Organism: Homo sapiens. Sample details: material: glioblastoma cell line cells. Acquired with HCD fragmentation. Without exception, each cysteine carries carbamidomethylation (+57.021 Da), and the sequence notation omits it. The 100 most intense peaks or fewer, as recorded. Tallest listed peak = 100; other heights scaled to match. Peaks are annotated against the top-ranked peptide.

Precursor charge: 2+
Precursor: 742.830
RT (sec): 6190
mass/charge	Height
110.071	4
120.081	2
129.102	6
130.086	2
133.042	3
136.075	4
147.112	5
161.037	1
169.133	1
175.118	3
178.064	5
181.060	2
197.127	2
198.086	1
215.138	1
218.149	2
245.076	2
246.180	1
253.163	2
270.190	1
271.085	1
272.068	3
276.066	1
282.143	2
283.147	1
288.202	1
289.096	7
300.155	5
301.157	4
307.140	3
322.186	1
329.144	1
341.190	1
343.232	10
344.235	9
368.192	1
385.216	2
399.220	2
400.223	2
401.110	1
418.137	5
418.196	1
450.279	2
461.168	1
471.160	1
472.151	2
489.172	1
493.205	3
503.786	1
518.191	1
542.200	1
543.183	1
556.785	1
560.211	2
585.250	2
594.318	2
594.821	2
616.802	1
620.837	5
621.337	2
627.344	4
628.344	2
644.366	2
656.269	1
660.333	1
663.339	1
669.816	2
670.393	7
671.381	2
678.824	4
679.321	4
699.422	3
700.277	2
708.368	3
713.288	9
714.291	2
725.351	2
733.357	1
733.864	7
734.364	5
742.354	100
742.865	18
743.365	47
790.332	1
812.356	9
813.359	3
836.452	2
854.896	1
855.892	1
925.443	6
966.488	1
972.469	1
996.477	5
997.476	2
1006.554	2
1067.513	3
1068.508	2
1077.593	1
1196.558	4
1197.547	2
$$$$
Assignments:
| m/z | ion |
|---|---|
| 147.112 | y1 +K |
| 218.149 | y2 +A |
| 493.205 | y4 +CD |
| 656.269 | y5 +Y |
| 713.288 | y6 +G |
| 812.356 | y7 +V |
| 925.443 | y8 +I |
| 996.477 | y9 +A |
| 1067.513 | y10 +A |
| 1196.558 | y11 +E |
| 289.096 | b2 +CQ |
| 418.137 | b3 +E |
| 489.172 | b4 +A |
| 560.211 | b5 +A |
| 129.102 | y1-H2O |
| 130.086 | y1-NH3 |
| 271.085 | b2-H2O |
| 272.068 | b2-NH3 |
| 401.110 | b3-NH3 |
| 471.160 | b4-H2O |
| 472.151 | b4-NH3 |
| 542.200 | b5-H2O |
| 543.183 | b5-NH3 |
| 133.042 | a1 |
| 329.144 | QEA internal |
| 136.075 | Imm-Y |
| 714.291 | y6 isotope |
| 813.359 | y7 isotope |
| 997.476 | y9 isotope |
| 1068.508 | y10 isotope |
Proposed peptide: CQEAAIVGYCDAK - 99%
PTMs: only the fixed ones | Calculated mass: 1483.6436 Da | Matched intensity: 22% | Bond coverage: 10 of 12 | Protein: Profilin-2 (PFN2, P35080) | Protein positions: 17-29 | Taxon: Homo sapiens | Precursor neutral mass: 1483.645 Da